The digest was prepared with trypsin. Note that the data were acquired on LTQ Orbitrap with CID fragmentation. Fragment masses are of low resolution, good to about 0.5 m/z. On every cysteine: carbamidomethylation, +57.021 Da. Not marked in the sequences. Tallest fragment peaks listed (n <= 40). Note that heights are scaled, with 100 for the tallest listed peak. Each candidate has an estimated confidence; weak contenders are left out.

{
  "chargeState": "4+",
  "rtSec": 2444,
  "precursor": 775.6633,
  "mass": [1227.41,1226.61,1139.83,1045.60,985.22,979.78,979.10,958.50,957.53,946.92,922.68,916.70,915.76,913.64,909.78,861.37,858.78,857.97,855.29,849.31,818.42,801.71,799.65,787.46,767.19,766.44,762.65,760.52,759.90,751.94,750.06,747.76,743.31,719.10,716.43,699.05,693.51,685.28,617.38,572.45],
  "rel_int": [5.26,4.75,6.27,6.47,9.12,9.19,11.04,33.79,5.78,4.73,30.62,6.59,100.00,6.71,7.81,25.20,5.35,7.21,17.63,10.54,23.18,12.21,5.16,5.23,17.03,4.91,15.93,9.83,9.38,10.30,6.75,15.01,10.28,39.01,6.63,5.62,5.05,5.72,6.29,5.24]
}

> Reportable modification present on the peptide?
No, nothing to report.

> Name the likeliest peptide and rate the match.
INKYESSPSHIELVVTEKEEAVAKAAEK
Assignment confidence: 0.99

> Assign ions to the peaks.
{"617.38": "y6", "716.43": "y7", "787.46": "y8", "1045.60": "y10", "751.94": "y14++", "801.71": "y15++", "857.97": "y16++", "922.68": "y17++", "979.10": "y18++", "1139.83": "y21++", "760.52": "y21+++", "1226.61": "y23++", "818.42": "y23+++", "861.37": "y24+++", "915.76": "y25+++", "958.50": "y26+++", "750.06": "b13++", "799.65": "b14++", "985.22": "b27+++", "913.64": "y17-H2O++", "849.31": "b15++ or y16-H2O++"}

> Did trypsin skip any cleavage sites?
The sequence shows 3: after K3, K18 and K24.

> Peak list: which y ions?
y6, y7, y8, y10, y14, y15, y16, y17, y18, y21, y23, y24, y25 and y26.

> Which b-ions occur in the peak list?
b13, b14 and b27.